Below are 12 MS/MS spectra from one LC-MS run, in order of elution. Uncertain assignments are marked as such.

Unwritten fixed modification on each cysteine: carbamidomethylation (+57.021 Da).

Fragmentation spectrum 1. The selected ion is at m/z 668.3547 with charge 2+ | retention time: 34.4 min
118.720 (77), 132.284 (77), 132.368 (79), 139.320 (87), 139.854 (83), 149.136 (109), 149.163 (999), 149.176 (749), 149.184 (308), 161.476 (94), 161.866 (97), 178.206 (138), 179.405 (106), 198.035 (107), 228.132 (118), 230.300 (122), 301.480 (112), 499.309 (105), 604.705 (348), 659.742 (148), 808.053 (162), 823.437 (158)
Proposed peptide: NLDGISHAPNAVK
How sure: 60%
Matched peaks: 823.44 is y8 | 228.13 is b2

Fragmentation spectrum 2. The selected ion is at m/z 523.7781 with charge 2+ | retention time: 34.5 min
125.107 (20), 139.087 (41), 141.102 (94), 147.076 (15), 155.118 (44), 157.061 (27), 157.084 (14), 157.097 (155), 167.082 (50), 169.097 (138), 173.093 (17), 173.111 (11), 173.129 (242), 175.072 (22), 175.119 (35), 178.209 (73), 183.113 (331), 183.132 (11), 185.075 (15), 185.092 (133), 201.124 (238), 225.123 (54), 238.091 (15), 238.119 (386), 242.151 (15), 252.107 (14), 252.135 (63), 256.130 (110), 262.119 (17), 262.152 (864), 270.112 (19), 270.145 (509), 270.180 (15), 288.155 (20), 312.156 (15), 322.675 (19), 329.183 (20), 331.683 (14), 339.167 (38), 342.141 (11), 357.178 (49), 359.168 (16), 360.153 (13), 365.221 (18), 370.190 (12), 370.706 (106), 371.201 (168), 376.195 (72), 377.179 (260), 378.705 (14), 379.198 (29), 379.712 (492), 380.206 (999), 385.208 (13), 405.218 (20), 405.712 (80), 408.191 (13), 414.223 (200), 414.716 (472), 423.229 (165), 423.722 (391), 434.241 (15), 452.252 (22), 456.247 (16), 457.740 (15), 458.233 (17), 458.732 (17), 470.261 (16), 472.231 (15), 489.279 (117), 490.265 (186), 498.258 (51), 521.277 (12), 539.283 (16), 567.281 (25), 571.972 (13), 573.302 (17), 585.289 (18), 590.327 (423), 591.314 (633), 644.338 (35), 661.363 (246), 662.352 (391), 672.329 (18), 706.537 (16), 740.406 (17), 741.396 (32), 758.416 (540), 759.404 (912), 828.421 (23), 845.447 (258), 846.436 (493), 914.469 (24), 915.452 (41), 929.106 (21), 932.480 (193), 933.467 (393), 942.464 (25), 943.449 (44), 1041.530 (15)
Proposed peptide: SLSPSKGENK
How sure: 45%
Matched peaks: 662.35 is y6 | 331.68 is y6^2 | 759.40 is y7 | 380.21 is y7^2 | 846.44 is y8 | 423.72 is y8^2 | 201.12 is b2 | 288.16 is b3 | 385.21 is b4 | 329.18 is b7^2 | 644.34 is y6-18 | 322.68 is y6-18^2 | 741.40 is y7-18 | 371.20 is y7-18^2 | 828.42 is y8-18 | 414.72 is y8-18^2 | 183.11 is b2-18 | 270.15 is b3-18 | 173.13 is a2 | 157.10 is internal-SP-28 | 167.08 is internal-SP-18 | 185.09 is internal-SP

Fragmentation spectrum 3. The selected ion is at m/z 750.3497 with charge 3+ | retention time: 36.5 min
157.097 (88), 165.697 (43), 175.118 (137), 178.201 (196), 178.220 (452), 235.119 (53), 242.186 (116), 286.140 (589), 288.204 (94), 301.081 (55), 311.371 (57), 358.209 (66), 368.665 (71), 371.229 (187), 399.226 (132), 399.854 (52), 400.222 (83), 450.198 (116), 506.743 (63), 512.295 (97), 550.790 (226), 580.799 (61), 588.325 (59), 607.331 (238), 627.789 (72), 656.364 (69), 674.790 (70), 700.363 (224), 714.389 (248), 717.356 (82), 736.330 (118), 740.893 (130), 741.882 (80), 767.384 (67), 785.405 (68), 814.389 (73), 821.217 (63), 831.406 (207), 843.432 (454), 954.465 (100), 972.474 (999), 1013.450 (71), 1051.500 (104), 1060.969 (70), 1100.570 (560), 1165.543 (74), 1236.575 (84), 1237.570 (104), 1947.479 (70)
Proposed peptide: no peptide assigned

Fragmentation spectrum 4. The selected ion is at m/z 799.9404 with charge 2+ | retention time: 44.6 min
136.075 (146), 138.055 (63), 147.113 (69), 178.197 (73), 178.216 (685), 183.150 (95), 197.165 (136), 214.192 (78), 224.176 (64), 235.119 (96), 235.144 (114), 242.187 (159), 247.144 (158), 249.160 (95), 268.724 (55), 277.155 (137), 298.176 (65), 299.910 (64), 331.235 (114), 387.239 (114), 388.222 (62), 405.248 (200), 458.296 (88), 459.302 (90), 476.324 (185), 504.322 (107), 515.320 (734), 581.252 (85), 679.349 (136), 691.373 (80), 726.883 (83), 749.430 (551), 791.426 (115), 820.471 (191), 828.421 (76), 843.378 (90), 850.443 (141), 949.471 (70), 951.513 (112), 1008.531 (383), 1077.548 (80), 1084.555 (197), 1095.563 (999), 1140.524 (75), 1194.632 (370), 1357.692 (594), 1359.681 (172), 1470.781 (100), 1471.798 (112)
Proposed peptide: unassigned

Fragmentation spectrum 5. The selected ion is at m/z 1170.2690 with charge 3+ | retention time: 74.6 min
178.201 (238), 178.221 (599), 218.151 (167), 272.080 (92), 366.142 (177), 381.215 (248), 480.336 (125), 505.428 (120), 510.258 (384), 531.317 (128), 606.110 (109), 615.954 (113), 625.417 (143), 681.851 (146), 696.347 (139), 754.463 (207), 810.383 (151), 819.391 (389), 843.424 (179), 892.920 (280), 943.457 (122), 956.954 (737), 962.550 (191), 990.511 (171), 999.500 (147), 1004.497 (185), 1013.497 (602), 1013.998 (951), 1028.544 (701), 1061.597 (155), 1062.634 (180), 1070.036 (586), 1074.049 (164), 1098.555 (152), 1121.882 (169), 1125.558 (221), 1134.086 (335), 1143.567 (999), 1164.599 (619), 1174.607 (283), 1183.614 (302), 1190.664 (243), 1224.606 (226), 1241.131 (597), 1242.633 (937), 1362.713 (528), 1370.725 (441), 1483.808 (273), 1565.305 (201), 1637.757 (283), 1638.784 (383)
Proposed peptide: no reliable match

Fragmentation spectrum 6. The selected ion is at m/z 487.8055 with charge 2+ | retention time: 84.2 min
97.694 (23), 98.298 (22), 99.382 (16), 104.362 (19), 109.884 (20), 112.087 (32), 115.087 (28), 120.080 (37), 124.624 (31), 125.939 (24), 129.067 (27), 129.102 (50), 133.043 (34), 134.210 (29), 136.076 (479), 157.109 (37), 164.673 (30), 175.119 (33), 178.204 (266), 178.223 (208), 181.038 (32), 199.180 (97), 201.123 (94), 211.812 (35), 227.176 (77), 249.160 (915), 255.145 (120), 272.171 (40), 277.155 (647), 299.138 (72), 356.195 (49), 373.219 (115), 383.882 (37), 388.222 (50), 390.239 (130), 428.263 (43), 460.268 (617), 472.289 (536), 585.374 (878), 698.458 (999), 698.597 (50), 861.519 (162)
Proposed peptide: no confident match

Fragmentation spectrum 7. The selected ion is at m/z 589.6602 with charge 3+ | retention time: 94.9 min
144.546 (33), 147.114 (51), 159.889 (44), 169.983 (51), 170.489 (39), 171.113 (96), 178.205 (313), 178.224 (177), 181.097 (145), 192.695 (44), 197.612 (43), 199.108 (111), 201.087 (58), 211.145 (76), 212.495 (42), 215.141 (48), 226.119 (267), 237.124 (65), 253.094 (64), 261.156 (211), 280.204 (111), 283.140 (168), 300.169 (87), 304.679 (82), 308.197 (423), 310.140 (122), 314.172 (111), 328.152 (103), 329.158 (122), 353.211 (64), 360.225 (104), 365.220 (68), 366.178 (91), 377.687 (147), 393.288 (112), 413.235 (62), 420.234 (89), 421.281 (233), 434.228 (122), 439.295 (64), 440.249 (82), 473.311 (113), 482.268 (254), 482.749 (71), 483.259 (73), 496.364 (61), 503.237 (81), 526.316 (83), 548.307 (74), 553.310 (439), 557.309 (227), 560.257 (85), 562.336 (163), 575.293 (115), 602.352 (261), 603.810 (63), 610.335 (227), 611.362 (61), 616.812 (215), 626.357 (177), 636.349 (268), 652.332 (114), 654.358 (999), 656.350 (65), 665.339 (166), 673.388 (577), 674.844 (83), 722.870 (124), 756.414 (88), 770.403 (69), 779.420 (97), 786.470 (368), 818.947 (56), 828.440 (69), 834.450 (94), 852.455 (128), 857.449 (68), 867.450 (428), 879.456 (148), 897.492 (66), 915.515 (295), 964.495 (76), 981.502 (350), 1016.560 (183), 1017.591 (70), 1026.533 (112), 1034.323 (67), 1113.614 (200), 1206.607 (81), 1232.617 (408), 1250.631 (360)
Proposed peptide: no confident match

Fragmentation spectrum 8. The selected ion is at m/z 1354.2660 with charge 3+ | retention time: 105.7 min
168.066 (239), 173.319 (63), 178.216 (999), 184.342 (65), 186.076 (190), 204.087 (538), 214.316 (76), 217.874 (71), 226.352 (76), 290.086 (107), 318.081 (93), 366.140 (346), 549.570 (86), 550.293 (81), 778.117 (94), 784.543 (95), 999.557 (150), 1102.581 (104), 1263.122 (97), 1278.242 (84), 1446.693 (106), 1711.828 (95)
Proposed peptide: unassigned

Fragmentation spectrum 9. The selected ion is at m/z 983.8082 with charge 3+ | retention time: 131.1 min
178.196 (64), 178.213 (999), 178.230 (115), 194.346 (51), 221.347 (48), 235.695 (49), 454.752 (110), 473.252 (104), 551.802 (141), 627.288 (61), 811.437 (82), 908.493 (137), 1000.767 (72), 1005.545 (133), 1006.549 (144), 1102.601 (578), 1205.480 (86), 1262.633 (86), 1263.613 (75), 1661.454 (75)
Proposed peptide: no peptide assigned

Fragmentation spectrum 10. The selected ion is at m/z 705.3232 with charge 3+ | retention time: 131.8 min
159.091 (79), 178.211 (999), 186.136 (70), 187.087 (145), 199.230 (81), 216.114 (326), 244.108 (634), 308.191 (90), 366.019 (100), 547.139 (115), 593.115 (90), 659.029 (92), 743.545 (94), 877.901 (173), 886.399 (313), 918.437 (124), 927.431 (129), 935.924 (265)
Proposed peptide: unassigned

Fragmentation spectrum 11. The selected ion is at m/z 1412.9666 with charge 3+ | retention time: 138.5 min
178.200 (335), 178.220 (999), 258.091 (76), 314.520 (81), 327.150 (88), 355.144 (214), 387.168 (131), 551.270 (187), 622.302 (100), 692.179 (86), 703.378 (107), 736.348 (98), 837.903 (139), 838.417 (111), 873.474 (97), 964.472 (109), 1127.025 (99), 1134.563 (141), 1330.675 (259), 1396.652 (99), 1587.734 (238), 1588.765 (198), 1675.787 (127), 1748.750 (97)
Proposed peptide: no reliable match

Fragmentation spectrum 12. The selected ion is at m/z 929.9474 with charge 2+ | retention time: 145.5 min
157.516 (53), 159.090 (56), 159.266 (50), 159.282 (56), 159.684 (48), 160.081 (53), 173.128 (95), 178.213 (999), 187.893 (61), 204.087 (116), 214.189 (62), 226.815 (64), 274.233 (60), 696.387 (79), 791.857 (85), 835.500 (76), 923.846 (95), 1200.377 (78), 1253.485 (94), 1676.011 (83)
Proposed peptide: unassigned

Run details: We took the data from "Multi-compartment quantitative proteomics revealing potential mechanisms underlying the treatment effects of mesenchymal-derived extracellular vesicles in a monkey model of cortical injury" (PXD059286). Sample species: Macaca mulatta. Aged female rhesus monkeys received a cortical injury to the hand area of primary motor cortex and were given intravenous vehicle (PBS) or mesenchymal stromal cell-derived extracellular vesicles; brain tissue, CSF and plasma proteomes were profiled over time. These runs are depleted plasma collected 14 days after injury, before the second infusion, from six monkeys. Experimental condition: material: depleted plasma; health: cortical injury of primary motor cortex; time: 14 days after injury (before second infusion). The protease used was trypsin. Run on Orbitrap Fusion Lumos, fragmented with HCD.